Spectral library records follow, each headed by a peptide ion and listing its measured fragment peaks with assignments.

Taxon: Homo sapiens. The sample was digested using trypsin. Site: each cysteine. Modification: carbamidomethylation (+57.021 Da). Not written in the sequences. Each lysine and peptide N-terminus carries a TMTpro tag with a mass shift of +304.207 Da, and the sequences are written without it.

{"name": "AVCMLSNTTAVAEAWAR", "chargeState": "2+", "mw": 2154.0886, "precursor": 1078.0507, "productMz": [158.093,173.150,175.119,229.130,230.170,232.177,246.157,258.123,305.215,348.257,371.193,375.247,376.252,376.287,388.288,404.283,432.235,447.325,451.320,475.320,503.273,517.367,538.352,544.339,582.297,591.303,607.357,618.415,635.351,646.410,668.340,685.420,703.353,738.398,746.473,766.391,774.469,802.420,873.458,879.476,881.542,887.551,966.507,974.504,982.589,988.601,1062.647,1075.552,1080.552,1167.668,1173.677,1189.595,1246.626,1263.625,1274.729,1276.629,1389.712,1520.759,1680.789,1779.850,1925.938,1994.967,1998.983,1999.978], "ab": [5.9,6.1,32.4,6.4,40.4,11.3,7.3,7.6,47.9,37.5,6.4,6.7,100.0,27.5,5.7,62.0,8.3,12.3,23.9,43.5,52.0,27.1,31.1,6.7,7.6,9.6,10.7,5.3,38.0,34.5,6.4,30.9,11.4,11.1,8.8,27.8,39.5,11.0,9.9,22.1,52.7,18.4,10.5,10.9,12.7,10.6,6.6,9.2,6.9,6.8,10.3,14.6,7.3,5.7,6.9,31.9,20.7,12.2,17.8,15.9,6.4,14.1,8.1,21.0], "annotation": ["y1-NH3","","y1","y2-NH3","","","y2","int(AW)","cleaved tag","a1","int(AVAE)","","b1","","","","y3","a2","","b2","y4","","","","","","a3","","b3","","","","y6","a4","","b4","","y7","y8","b5","","","b6","y9","","","","y10","b7","","","y11","","","","y12","y13","y14","y15","y16","","","",""]}
Confidence in the match: 99%